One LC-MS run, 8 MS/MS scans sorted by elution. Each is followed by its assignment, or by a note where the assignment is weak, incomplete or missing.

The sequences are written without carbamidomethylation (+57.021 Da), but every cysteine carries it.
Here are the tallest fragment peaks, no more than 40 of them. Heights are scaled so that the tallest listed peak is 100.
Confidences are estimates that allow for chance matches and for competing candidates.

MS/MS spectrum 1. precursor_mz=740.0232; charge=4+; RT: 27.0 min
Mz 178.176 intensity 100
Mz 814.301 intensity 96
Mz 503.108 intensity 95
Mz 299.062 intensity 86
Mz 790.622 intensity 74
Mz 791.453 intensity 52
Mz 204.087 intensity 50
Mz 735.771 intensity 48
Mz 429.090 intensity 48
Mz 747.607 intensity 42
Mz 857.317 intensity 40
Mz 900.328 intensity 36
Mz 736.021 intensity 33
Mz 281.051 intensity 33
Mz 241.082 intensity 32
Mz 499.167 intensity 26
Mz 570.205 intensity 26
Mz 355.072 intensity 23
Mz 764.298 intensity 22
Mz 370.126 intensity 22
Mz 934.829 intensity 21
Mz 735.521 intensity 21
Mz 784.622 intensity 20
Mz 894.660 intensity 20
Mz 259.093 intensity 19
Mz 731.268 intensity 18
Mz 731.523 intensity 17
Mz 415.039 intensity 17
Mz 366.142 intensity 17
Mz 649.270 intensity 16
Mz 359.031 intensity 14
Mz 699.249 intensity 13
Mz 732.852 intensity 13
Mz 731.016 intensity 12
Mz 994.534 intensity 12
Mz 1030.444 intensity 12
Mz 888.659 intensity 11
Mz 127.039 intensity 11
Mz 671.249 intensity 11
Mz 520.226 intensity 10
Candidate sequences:
1. EEEEAEDKEDDDDRDEDEDEEDEK (strong, 90%)
Monoisotopic mass: 2956.0497 Da
Marked peaks:
Mz 178.176 intensity 100 assignment n/a
Mz 814.301 intensity 96 assignment y20+++
Mz 503.108 intensity 95 assignment n/a
Mz 299.062 intensity 86 assignment n/a
Mz 790.622 intensity 74 assignment y19+++
Mz 791.453 intensity 52 assignment n/a
Mz 204.087 intensity 50 assignment n/a
Mz 735.771 intensity 48 assignment precursor-NH3++++
Mz 429.090 intensity 48 assignment n/a
Mz 747.607 intensity 42 assignment y18+++
Mz 857.317 intensity 40 assignment y21+++
Mz 900.328 intensity 36 assignment y22+++
Mz 736.021 intensity 33 assignment precursor-NH3++++ M+1
Mz 281.051 intensity 33 assignment n/a
Mz 241.082 intensity 32 assignment b2-H2O
Mz 499.167 intensity 26 assignment b4-H2O
Mz 570.205 intensity 26 assignment b5-H2O
Mz 355.072 intensity 23 assignment n/a
Mz 764.298 intensity 22 assignment y6
Mz 370.126 intensity 22 assignment b3-H2O
Mz 934.829 intensity 21 assignment y15++
Mz 735.521 intensity 21 assignment precursor-H2O++++
Mz 784.622 intensity 20 assignment n/a
Mz 894.660 intensity 20 assignment n/a
Mz 259.093 intensity 19 assignment b2
Mz 731.268 intensity 18 assignment n/a
Mz 731.523 intensity 17 assignment n/a
Mz 415.039 intensity 17 assignment n/a
Mz 366.142 intensity 17 assignment n/a
Mz 649.270 intensity 16 assignment y5
Mz 359.031 intensity 14 assignment n/a
Mz 699.249 intensity 13 assignment b6-H2O
Mz 732.852 intensity 13 assignment n/a
Mz 731.016 intensity 12 assignment n/a
Mz 994.534 intensity 12 assignment n/a
Mz 1030.444 intensity 12 assignment n/a
Mz 888.659 intensity 11 assignment n/a
Mz 127.039 intensity 11 assignment n/a
Mz 671.249 intensity 11 assignment n/a
Mz 520.226 intensity 10 assignment y4

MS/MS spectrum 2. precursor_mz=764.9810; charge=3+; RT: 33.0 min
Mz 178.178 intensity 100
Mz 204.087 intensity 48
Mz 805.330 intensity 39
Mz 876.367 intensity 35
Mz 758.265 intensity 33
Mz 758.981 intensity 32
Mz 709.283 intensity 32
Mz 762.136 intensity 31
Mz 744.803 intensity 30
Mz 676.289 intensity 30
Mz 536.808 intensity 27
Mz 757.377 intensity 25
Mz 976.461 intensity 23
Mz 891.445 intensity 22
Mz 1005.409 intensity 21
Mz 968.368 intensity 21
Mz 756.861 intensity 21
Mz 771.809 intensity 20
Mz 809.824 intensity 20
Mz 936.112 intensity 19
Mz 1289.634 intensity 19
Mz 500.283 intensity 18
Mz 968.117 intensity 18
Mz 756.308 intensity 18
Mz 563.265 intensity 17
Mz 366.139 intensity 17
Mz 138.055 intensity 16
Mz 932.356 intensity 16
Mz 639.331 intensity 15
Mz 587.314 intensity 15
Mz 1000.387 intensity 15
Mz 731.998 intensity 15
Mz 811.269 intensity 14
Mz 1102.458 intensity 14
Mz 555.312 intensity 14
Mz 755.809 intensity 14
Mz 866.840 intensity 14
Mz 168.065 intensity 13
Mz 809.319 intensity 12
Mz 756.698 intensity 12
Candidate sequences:
1. IKEDGDEEGEGEEAEDEEQR (strong, 90%)
Monoisotopic mass: 2291.9150 Da
Marked peaks:
Mz 178.178 intensity 100 assignment n/a
Mz 204.087 intensity 48 assignment n/a
Mz 805.330 intensity 39 assignment y6
Mz 876.367 intensity 35 assignment y7
Mz 758.265 intensity 33 assignment n/a
Mz 758.981 intensity 32 assignment precursor-H2O+++
Mz 709.283 intensity 32 assignment b13++
Mz 762.136 intensity 31 assignment n/a
Mz 744.803 intensity 30 assignment b14++
Mz 676.289 intensity 30 assignment y5
Mz 536.808 intensity 27 assignment n/a
Mz 757.377 intensity 25 assignment n/a
Mz 976.461 intensity 23 assignment n/a
Mz 891.445 intensity 22 assignment n/a
Mz 1005.409 intensity 21 assignment y8
Mz 968.368 intensity 21 assignment n/a
Mz 756.861 intensity 21 assignment n/a
Mz 771.809 intensity 20 assignment n/a
Mz 809.824 intensity 20 assignment b15++ M+1
Mz 936.112 intensity 19 assignment n/a
Mz 1289.634 intensity 19 assignment n/a
Mz 500.283 intensity 18 assignment n/a
Mz 968.117 intensity 18 assignment n/a
Mz 756.308 intensity 18 assignment n/a
Mz 563.265 intensity 17 assignment n/a
Mz 366.139 intensity 17 assignment n/a
Mz 138.055 intensity 16 assignment n/a
Mz 932.356 intensity 16 assignment n/a
Mz 639.331 intensity 15 assignment n/a
Mz 587.314 intensity 15 assignment n/a
Mz 1000.387 intensity 15 assignment n/a
Mz 731.998 intensity 15 assignment n/a
Mz 811.269 intensity 14 assignment n/a
Mz 1102.458 intensity 14 assignment b10
Mz 555.312 intensity 14 assignment n/a
Mz 755.809 intensity 14 assignment n/a
Mz 866.840 intensity 14 assignment b16++
Mz 168.065 intensity 13 assignment n/a
Mz 809.319 intensity 12 assignment b15++
Mz 756.698 intensity 12 assignment n/a

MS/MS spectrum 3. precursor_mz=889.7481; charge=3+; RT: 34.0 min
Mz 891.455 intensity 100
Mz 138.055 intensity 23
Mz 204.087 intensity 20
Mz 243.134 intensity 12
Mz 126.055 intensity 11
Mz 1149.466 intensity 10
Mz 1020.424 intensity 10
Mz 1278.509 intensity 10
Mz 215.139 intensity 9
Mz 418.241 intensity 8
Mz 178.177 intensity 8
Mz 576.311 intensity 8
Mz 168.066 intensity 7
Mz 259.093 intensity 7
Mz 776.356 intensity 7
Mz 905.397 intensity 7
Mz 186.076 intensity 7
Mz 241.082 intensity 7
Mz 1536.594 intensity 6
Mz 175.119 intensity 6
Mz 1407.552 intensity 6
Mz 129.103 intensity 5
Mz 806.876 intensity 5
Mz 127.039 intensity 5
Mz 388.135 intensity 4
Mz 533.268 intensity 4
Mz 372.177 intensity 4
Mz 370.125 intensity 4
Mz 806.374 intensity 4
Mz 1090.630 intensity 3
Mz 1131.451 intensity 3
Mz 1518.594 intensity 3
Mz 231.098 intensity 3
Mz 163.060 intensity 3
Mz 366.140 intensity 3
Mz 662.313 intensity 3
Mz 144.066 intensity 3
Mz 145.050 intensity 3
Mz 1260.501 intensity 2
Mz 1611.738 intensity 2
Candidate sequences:
1. SATATTTAIATTTTTTSAGHSDCSSHK (weak, 60%)
Marked peaks:
Mz 891.455 intensity 100 assignment n/a
Mz 138.055 intensity 23 assignment n/a
Mz 204.087 intensity 20 assignment n/a
Mz 243.134 intensity 12 assignment n/a
Mz 126.055 intensity 11 assignment n/a
Mz 1149.466 intensity 10 assignment n/a
Mz 1020.424 intensity 10 assignment n/a
Mz 1278.509 intensity 10 assignment n/a
Mz 215.139 intensity 9 assignment n/a
Mz 418.241 intensity 8 assignment n/a
Mz 178.177 intensity 8 assignment n/a
Mz 576.311 intensity 8 assignment n/a
Mz 168.066 intensity 7 assignment n/a
Mz 259.093 intensity 7 assignment n/a
Mz 776.356 intensity 7 assignment n/a
Mz 905.397 intensity 7 assignment n/a
Mz 186.076 intensity 7 assignment n/a
Mz 241.082 intensity 7 assignment n/a
Mz 1536.594 intensity 6 assignment n/a
Mz 175.119 intensity 6 assignment n/a
Mz 1407.552 intensity 6 assignment n/a
Mz 129.103 intensity 5 assignment y1-H2O
Mz 806.876 intensity 5 assignment n/a
Mz 127.039 intensity 5 assignment n/a
Mz 388.135 intensity 4 assignment n/a
Mz 533.268 intensity 4 assignment n/a
Mz 372.177 intensity 4 assignment n/a
Mz 370.125 intensity 4 assignment n/a
Mz 806.374 intensity 4 assignment n/a
Mz 1090.630 intensity 3 assignment n/a
Mz 1131.451 intensity 3 assignment n/a
Mz 1518.594 intensity 3 assignment n/a
Mz 231.098 intensity 3 assignment n/a
Mz 163.060 intensity 3 assignment n/a
Mz 366.140 intensity 3 assignment n/a
Mz 662.313 intensity 3 assignment n/a
Mz 144.066 intensity 3 assignment n/a
Mz 145.050 intensity 3 assignment n/a
Mz 1260.501 intensity 2 assignment n/a
Mz 1611.738 intensity 2 assignment n/a

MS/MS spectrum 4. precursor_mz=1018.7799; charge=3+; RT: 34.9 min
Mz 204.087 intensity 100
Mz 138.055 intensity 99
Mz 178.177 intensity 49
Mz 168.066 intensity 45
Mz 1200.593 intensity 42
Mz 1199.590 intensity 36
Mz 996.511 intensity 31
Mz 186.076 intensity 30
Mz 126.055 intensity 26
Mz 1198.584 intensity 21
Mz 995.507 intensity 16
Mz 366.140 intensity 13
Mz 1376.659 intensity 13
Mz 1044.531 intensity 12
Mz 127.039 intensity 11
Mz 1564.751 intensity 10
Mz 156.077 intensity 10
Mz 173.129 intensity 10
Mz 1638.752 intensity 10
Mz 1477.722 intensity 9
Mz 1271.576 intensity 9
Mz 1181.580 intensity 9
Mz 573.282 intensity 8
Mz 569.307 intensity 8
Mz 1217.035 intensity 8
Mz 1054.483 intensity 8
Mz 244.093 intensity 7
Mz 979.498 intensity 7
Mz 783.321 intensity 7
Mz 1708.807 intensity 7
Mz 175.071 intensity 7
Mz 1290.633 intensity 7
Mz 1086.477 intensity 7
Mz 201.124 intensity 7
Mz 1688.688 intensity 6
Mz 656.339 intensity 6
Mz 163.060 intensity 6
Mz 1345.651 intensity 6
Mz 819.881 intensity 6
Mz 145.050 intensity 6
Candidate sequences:
1. SSSSTTASSSPSTVVHSAHSEAADSTEM(ox)GDK (weak, 60%)
Marked peaks:
Mz 204.087 intensity 100 assignment n/a
Mz 138.055 intensity 99 assignment n/a
Mz 178.177 intensity 49 assignment n/a
Mz 168.066 intensity 45 assignment n/a
Mz 1200.593 intensity 42 assignment n/a
Mz 1199.590 intensity 36 assignment n/a
Mz 996.511 intensity 31 assignment n/a
Mz 186.076 intensity 30 assignment n/a
Mz 126.055 intensity 26 assignment n/a
Mz 1198.584 intensity 21 assignment n/a
Mz 995.507 intensity 16 assignment n/a
Mz 366.140 intensity 13 assignment n/a
Mz 1376.659 intensity 13 assignment n/a
Mz 1044.531 intensity 12 assignment n/a
Mz 127.039 intensity 11 assignment n/a
Mz 1564.751 intensity 10 assignment n/a
Mz 156.077 intensity 10 assignment n/a
Mz 173.129 intensity 10 assignment n/a
Mz 1638.752 intensity 10 assignment n/a
Mz 1477.722 intensity 9 assignment n/a
Mz 1271.576 intensity 9 assignment n/a
Mz 1181.580 intensity 9 assignment n/a
Mz 573.282 intensity 8 assignment n/a
Mz 569.307 intensity 8 assignment n/a
Mz 1217.035 intensity 8 assignment y24++
Mz 1054.483 intensity 8 assignment y21-CH4SO++
Mz 244.093 intensity 7 assignment b3-H2O
Mz 979.498 intensity 7 assignment n/a
Mz 783.321 intensity 7 assignment y7
Mz 1708.807 intensity 7 assignment n/a
Mz 175.071 intensity 7 assignment b2
Mz 1290.633 intensity 7 assignment n/a
Mz 1086.477 intensity 7 assignment y21++
Mz 201.124 intensity 7 assignment n/a
Mz 1688.688 intensity 6 assignment y16
Mz 656.339 intensity 6 assignment n/a
Mz 163.060 intensity 6 assignment n/a
Mz 1345.651 intensity 6 assignment n/a
Mz 819.881 intensity 6 assignment n/a
Mz 145.050 intensity 6 assignment n/a

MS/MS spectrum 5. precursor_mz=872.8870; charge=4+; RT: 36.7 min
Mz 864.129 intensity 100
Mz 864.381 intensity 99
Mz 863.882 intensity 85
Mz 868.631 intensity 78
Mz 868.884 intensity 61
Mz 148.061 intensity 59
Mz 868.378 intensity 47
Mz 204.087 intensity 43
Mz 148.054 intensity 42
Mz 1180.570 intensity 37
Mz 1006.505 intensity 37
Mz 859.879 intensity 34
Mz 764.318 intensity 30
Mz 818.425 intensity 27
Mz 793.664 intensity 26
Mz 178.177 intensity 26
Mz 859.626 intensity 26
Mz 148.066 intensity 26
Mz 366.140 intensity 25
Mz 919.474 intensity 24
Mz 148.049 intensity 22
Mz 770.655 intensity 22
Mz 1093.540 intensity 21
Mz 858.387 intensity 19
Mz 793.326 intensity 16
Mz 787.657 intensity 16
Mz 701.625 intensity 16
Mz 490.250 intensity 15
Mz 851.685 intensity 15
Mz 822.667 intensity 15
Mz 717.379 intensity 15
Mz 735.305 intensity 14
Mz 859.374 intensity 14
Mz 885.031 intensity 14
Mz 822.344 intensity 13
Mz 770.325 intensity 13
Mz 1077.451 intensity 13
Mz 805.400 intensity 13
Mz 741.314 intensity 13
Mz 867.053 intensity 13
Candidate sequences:
1. EQHQHSDLDSNQTHSAGTM(ox)TSSSSTTNIDDLK (strong, 90%)
Monoisotopic mass: 3487.5030 Da
Marked peaks:
Mz 864.129 intensity 100 assignment n/a
Mz 864.381 intensity 99 assignment y17-NH3++
Mz 863.882 intensity 85 assignment n/a
Mz 868.631 intensity 78 assignment precursor-NH3++++
Mz 868.884 intensity 61 assignment precursor-NH3++++ M+1
Mz 148.061 intensity 59 assignment n/a
Mz 868.378 intensity 47 assignment precursor-H2O++++
Mz 204.087 intensity 43 assignment n/a
Mz 148.054 intensity 42 assignment n/a
Mz 1180.570 intensity 37 assignment y11
Mz 1006.505 intensity 37 assignment y9
Mz 859.879 intensity 34 assignment n/a
Mz 764.318 intensity 30 assignment n/a
Mz 818.425 intensity 27 assignment y7
Mz 793.664 intensity 26 assignment n/a
Mz 178.177 intensity 26 assignment n/a
Mz 859.626 intensity 26 assignment n/a
Mz 148.066 intensity 26 assignment n/a
Mz 366.140 intensity 25 assignment n/a
Mz 919.474 intensity 24 assignment y8
Mz 148.049 intensity 22 assignment n/a
Mz 770.655 intensity 22 assignment b21+++ M+1
Mz 1093.540 intensity 21 assignment y10
Mz 858.387 intensity 19 assignment n/a
Mz 793.326 intensity 16 assignment n/a
Mz 787.657 intensity 16 assignment n/a
Mz 701.625 intensity 16 assignment n/a
Mz 490.250 intensity 15 assignment y4
Mz 851.685 intensity 15 assignment n/a
Mz 822.667 intensity 15 assignment n/a
Mz 717.379 intensity 15 assignment y6
Mz 735.305 intensity 14 assignment n/a
Mz 859.374 intensity 14 assignment n/a
Mz 885.031 intensity 14 assignment n/a
Mz 822.344 intensity 13 assignment n/a
Mz 770.325 intensity 13 assignment b21+++
Mz 1077.451 intensity 13 assignment n/a
Mz 805.400 intensity 13 assignment n/a
Mz 741.314 intensity 13 assignment b20+++
Mz 867.053 intensity 13 assignment n/a

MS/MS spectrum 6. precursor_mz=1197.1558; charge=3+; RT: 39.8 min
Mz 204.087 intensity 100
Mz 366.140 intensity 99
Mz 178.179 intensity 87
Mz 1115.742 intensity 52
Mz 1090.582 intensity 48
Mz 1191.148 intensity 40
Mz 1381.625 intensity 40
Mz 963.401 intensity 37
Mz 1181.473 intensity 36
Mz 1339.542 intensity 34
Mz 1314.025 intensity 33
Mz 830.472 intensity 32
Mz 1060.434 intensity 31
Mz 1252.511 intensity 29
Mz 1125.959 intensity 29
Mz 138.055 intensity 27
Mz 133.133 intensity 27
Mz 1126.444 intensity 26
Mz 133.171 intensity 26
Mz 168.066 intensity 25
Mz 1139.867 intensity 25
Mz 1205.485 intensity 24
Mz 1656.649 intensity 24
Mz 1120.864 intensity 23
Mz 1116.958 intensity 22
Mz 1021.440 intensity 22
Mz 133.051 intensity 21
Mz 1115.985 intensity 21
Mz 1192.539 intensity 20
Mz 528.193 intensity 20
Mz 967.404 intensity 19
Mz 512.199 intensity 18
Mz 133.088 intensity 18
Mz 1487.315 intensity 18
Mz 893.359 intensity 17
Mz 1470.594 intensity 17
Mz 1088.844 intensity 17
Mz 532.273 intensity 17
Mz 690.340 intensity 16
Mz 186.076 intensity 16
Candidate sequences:
1. KEGGGDSSASSPTEEEQEQGEMSACSDEGTAQEGK (strong, 90%)
Monoisotopic mass: 3588.4224 Da
Marked peaks:
Mz 204.087 intensity 100 assignment n/a
Mz 366.140 intensity 99 assignment n/a
Mz 178.179 intensity 87 assignment n/a
Mz 1115.742 intensity 52 assignment n/a
Mz 1090.582 intensity 48 assignment n/a
Mz 1191.148 intensity 40 assignment precursor-H2O+++
Mz 1381.625 intensity 40 assignment n/a
Mz 963.401 intensity 37 assignment b11
Mz 1181.473 intensity 36 assignment y11
Mz 1339.542 intensity 34 assignment y13
Mz 1314.025 intensity 33 assignment y24++
Mz 830.472 intensity 32 assignment n/a
Mz 1060.434 intensity 31 assignment n/a
Mz 1252.511 intensity 29 assignment y12
Mz 1125.959 intensity 29 assignment b22++
Mz 138.055 intensity 27 assignment n/a
Mz 133.133 intensity 27 assignment n/a
Mz 1126.444 intensity 26 assignment n/a
Mz 133.171 intensity 26 assignment n/a
Mz 168.066 intensity 25 assignment n/a
Mz 1139.867 intensity 25 assignment n/a
Mz 1205.485 intensity 24 assignment n/a
Mz 1656.649 intensity 24 assignment y16
Mz 1120.864 intensity 23 assignment n/a
Mz 1116.958 intensity 22 assignment b22-H2O++
Mz 1021.440 intensity 22 assignment y10
Mz 133.051 intensity 21 assignment n/a
Mz 1115.985 intensity 21 assignment n/a
Mz 1192.539 intensity 20 assignment n/a
Mz 528.193 intensity 20 assignment n/a
Mz 967.404 intensity 19 assignment b19++
Mz 512.199 intensity 18 assignment n/a
Mz 133.088 intensity 18 assignment n/a
Mz 1487.315 intensity 18 assignment n/a
Mz 893.359 intensity 17 assignment n/a
Mz 1470.594 intensity 17 assignment y14
Mz 1088.844 intensity 17 assignment n/a
Mz 532.273 intensity 17 assignment y5
Mz 690.340 intensity 16 assignment y7
Mz 186.076 intensity 16 assignment n/a

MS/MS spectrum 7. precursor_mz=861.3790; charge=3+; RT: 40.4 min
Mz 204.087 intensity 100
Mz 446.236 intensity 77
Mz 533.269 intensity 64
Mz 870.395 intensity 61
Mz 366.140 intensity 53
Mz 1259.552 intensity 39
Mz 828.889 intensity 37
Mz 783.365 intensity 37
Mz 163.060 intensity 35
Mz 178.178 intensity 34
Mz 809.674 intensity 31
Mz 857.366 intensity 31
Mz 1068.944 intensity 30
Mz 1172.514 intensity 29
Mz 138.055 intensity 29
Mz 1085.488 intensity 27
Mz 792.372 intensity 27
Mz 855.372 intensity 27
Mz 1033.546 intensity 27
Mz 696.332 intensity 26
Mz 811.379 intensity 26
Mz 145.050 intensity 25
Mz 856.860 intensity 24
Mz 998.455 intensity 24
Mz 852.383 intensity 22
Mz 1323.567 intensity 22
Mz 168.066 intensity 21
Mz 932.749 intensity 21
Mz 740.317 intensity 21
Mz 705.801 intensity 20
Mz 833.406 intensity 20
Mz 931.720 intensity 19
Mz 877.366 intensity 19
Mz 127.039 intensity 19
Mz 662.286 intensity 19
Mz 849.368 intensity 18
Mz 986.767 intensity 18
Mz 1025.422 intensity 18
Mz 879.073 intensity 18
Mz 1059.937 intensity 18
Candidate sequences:
1. SNM(ox)HFTSSSTGGLSSSQSSYSPSSR (strong, 90%)
Monoisotopic mass: 2581.0987 Da
Marked peaks:
Mz 204.087 intensity 100 assignment n/a
Mz 446.236 intensity 77 assignment y4
Mz 533.269 intensity 64 assignment y5
Mz 870.395 intensity 61 assignment y8
Mz 366.140 intensity 53 assignment n/a
Mz 1259.552 intensity 39 assignment y12
Mz 828.889 intensity 37 assignment n/a
Mz 783.365 intensity 37 assignment y7
Mz 163.060 intensity 35 assignment n/a
Mz 178.178 intensity 34 assignment n/a
Mz 809.674 intensity 31 assignment n/a
Mz 857.366 intensity 31 assignment b17++ M+1
Mz 1068.944 intensity 30 assignment b21++
Mz 1172.514 intensity 29 assignment y11
Mz 138.055 intensity 29 assignment n/a
Mz 1085.488 intensity 27 assignment y10
Mz 792.372 intensity 27 assignment n/a
Mz 855.372 intensity 27 assignment precursor-H2O+++
Mz 1033.546 intensity 27 assignment n/a
Mz 696.332 intensity 26 assignment y6
Mz 811.379 intensity 26 assignment n/a
Mz 145.050 intensity 25 assignment n/a
Mz 856.860 intensity 24 assignment b17++
Mz 998.455 intensity 24 assignment y9
Mz 852.383 intensity 22 assignment y8-H2O
Mz 1323.567 intensity 22 assignment b13
Mz 168.066 intensity 21 assignment n/a
Mz 932.749 intensity 21 assignment n/a
Mz 740.317 intensity 21 assignment b15-H2O++
Mz 705.801 intensity 20 assignment b14++
Mz 833.406 intensity 20 assignment n/a
Mz 931.720 intensity 19 assignment n/a
Mz 877.366 intensity 19 assignment n/a
Mz 127.039 intensity 19 assignment n/a
Mz 662.286 intensity 19 assignment b13++
Mz 849.368 intensity 18 assignment n/a
Mz 986.767 intensity 18 assignment n/a
Mz 1025.422 intensity 18 assignment b20++
Mz 879.073 intensity 18 assignment n/a
Mz 1059.937 intensity 18 assignment b21-H2O++

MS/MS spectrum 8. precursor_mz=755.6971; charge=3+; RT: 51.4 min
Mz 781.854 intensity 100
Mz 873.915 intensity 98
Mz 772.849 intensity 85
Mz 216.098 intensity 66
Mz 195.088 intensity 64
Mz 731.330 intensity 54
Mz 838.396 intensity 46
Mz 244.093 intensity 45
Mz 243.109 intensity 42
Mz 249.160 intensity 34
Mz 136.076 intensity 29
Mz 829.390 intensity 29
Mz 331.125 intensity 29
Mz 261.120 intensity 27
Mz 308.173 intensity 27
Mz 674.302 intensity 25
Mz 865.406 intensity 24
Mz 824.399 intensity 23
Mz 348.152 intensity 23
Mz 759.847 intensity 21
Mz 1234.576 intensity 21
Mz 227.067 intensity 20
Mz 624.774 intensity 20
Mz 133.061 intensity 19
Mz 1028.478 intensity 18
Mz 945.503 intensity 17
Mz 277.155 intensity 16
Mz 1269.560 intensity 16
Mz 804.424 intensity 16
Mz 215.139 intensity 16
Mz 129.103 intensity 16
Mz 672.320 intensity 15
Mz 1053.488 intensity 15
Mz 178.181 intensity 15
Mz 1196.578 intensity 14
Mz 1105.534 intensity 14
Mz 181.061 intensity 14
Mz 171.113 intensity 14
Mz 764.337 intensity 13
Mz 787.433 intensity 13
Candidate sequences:
1. GHLENEGGPHGYVNTLAVASQN with an M+1 precursor (strong, 90%)
Monoisotopic mass: 2263.0618 Da
Marked peaks:
Mz 781.854 intensity 100 assignment b15++
Mz 873.915 intensity 98 assignment b17++
Mz 772.849 intensity 85 assignment b15-H2O++
Mz 216.098 intensity 66 assignment internal NT
Mz 195.088 intensity 64 assignment b2
Mz 731.330 intensity 54 assignment b14++
Mz 838.396 intensity 46 assignment b16++
Mz 244.093 intensity 45 assignment y2-NH3
Mz 243.109 intensity 42 assignment y2-H2O
Mz 249.160 intensity 34 assignment n/a
Mz 136.076 intensity 29 assignment imm(Y)
Mz 829.390 intensity 29 assignment b16-H2O++
Mz 331.125 intensity 29 assignment y3-NH3
Mz 261.120 intensity 27 assignment y2
Mz 308.173 intensity 27 assignment b3
Mz 674.302 intensity 25 assignment n/a
Mz 865.406 intensity 24 assignment b17-NH3++
Mz 824.399 intensity 23 assignment n/a
Mz 348.152 intensity 23 assignment y3
Mz 759.847 intensity 21 assignment n/a
Mz 1234.576 intensity 21 assignment n/a
Mz 227.067 intensity 20 assignment n/a
Mz 624.774 intensity 20 assignment b12++
Mz 133.061 intensity 19 assignment y1
Mz 1028.478 intensity 18 assignment n/a
Mz 945.503 intensity 17 assignment n/a
Mz 277.155 intensity 16 assignment n/a
Mz 1269.560 intensity 16 assignment n/a
Mz 804.424 intensity 16 assignment n/a
Mz 215.139 intensity 16 assignment internal TL
Mz 129.103 intensity 16 assignment n/a
Mz 672.320 intensity 15 assignment n/a
Mz 1053.488 intensity 15 assignment n/a
Mz 178.181 intensity 15 assignment n/a
Mz 1196.578 intensity 14 assignment n/a
Mz 1105.534 intensity 14 assignment n/a
Mz 181.061 intensity 14 assignment n/a
Mz 171.113 intensity 14 assignment internal AV
Mz 764.337 intensity 13 assignment n/a
Mz 787.433 intensity 13 assignment n/a

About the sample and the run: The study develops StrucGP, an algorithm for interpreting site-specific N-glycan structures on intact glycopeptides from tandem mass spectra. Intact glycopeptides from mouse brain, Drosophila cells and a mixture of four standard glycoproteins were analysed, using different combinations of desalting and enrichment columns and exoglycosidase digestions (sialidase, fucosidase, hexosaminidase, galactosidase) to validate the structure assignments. Enzymatic digestion was performed using trypsin. Which instrument and fragmentation? Orbitrap Fusion Lumos and HCD.